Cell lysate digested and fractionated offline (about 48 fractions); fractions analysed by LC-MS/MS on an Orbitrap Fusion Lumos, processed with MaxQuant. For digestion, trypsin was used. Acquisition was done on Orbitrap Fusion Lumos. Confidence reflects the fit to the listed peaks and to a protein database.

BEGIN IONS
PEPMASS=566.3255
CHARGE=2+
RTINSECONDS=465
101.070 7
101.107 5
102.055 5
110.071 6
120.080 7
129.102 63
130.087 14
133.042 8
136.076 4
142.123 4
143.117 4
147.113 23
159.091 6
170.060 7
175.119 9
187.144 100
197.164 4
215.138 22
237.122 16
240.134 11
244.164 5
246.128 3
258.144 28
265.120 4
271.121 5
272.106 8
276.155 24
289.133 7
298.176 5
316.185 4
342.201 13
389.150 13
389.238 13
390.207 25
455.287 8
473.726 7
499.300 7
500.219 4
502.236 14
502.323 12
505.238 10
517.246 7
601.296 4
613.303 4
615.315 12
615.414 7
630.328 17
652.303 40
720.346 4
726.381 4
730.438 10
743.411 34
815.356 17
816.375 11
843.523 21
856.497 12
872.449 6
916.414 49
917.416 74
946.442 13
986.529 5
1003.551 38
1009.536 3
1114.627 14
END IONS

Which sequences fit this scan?
KC(cam)IDILIEK 0.99

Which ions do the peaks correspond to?
y1 +K = 147.113 | y2 +E = 276.155 | y3 +I = 389.238 | y4 +L = 502.323 | y5 +I = 615.414 | y6 +D = 730.438 | y7 +I = 843.523 | y8 +C(cam) = 1003.551 | b2 +KC(cam) = 289.133 | b4 +ID = 517.246 | b5 +I = 630.328 | b6 +L = 743.411 | b7 +I = 856.497 | y1-H2O = 129.102 | y1-NH3 = 130.087 | y2-H2O = 258.144 | y8-NH3 = 986.529 | b2-H2O = 271.121 | b2-NH3 = 272.106 | b4-NH3 = 500.219 | b5-NH3 = 613.303 | b6-NH3 = 726.381 | a1 = 101.107 | internal-IDI = 342.201 | internal-C(cam)ID = 389.150 | internal-IDIL = 455.287 | internal-C(cam)IDI = 502.236 | imm(E) = 102.055 | imm(C(cam)) = 133.042

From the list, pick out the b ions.
b2, b4, b5, b6 and b7.

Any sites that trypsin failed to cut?
1 in total, after K1.